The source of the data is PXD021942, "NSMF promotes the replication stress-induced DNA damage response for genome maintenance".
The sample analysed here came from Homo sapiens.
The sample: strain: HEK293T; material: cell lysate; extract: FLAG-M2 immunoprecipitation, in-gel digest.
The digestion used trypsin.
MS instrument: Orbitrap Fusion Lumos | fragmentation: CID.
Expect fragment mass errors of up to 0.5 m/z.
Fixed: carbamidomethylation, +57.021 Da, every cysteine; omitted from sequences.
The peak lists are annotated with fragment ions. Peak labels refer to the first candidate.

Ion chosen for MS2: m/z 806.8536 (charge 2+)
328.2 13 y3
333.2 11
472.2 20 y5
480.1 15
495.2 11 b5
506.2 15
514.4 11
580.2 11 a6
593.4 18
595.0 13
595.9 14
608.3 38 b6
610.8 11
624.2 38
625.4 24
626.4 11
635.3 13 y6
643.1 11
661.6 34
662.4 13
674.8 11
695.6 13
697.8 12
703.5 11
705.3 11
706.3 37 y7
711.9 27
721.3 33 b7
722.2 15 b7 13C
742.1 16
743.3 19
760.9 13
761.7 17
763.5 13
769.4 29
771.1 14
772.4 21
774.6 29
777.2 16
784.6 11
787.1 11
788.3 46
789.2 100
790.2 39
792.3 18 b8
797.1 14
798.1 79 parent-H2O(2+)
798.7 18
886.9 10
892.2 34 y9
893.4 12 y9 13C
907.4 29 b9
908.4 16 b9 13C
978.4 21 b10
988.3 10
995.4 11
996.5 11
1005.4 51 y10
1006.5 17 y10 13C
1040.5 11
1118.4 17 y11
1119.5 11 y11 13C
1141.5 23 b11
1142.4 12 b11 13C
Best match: NGADHLLADAYSGHDG (prob. 99%)
Chemical formula: C67H97N21O26 | Calculated mass: 1611.6914 Da | Mass error: +0.8 ppm | Explained intensity: 40% | Bond coverage: 8 of 15 | Species: Homo sapiens | Termini: one end was not made by the enzyme | Residues the ladder does not order: N1-H5, S12-G13, H14-G16